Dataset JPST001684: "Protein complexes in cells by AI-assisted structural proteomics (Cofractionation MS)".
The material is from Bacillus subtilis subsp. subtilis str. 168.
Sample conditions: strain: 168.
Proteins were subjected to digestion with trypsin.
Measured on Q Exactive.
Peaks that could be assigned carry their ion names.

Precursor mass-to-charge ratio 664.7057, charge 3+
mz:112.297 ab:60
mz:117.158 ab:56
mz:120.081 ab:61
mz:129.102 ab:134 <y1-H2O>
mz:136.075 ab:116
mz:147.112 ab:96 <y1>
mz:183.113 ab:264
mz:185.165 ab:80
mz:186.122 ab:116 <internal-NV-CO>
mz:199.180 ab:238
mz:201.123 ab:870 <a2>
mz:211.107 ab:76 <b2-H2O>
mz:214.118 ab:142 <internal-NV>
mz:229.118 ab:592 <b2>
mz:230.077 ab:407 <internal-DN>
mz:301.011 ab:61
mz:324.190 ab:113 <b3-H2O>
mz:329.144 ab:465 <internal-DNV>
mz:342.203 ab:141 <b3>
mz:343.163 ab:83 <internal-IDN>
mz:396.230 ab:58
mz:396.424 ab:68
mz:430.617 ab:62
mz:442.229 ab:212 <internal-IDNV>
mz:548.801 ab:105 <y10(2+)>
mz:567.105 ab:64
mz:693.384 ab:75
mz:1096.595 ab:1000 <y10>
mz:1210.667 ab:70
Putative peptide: EVIIDNVIPTHLESLTAK [0.60]
Neutral mass: 1991.095 Da